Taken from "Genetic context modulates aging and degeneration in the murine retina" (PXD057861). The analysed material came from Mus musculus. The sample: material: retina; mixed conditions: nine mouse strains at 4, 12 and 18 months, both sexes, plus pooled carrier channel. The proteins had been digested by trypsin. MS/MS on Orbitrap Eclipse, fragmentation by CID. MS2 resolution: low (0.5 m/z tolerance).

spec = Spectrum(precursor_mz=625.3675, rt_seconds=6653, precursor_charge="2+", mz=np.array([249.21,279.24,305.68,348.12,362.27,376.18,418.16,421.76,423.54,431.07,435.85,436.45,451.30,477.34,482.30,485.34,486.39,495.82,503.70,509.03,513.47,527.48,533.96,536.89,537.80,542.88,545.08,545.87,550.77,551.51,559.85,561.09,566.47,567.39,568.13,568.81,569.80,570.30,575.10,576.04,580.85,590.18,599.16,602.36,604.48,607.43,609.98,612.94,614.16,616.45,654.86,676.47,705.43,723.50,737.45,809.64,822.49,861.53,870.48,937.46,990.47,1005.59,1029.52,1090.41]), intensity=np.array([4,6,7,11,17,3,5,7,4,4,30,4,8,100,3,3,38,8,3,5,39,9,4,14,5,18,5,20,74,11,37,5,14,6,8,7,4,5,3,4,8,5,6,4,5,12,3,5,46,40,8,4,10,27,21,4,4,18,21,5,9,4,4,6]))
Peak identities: y2 (279.24), y4 (527.48), y6 (737.45), b1 (376.18), b2 (513.47), b4 (723.50), b5 (870.48), b5(2+) (435.85), b6(2+) (486.39), b7(2+) (559.85), b4-H2O (705.43), a1 (348.12), a2 (485.34), y3-H2O or b4(2+) (362.27), parent-H2O(2+) (616.45)
Peptide call: (+304.21)-AHPLFTFL (99%)
Monoisotopic mass: 1248.7191 Da; Intensity explained: 37%; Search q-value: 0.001; Specificity: one end was not made by the enzyme; Stretches of unproven order: P3-L4